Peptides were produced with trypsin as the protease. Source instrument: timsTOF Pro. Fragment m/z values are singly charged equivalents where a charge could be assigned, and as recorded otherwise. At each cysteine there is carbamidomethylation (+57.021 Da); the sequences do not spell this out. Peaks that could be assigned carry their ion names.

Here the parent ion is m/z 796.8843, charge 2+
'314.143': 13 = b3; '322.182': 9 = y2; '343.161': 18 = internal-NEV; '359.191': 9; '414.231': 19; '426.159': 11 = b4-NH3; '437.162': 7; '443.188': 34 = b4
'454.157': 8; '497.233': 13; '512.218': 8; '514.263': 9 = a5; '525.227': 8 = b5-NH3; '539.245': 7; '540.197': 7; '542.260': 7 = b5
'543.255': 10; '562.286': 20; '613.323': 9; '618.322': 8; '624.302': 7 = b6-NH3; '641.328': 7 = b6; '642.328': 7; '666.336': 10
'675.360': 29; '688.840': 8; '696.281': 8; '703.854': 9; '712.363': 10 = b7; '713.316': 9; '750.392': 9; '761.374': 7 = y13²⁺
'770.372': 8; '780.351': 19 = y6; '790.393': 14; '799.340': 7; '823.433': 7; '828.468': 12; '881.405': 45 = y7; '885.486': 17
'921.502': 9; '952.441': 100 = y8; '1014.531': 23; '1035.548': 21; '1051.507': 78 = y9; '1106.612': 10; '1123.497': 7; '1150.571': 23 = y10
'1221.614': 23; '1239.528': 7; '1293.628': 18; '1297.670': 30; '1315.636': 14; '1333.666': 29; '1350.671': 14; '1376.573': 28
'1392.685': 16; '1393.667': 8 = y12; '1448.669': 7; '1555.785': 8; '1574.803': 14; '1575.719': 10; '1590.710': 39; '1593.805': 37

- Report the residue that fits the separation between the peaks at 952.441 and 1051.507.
  Between the peaks lies a gap of 99.066, matching valine (V), for which the residue mass is 99.068.

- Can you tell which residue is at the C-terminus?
  Arginine, written R.

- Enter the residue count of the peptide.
  Length: 14 residues.

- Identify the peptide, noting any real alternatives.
  AQNEVVATDDLDFR, almost certain, 99%

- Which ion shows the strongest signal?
  At m/z 952.441 the ion is y8, which denotes the last 8 residues (ATDDLDFR), charge 1+.

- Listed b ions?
  b3, b4, b5, b6 and b7.

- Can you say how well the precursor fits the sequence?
  That is an error of +3.9 ppm, since the calculated m/z is 796.8812.

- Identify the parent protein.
  Adipocyte enhancer-binding protein 1 (AEBP1, Q8IUX7), residues 550 to 563.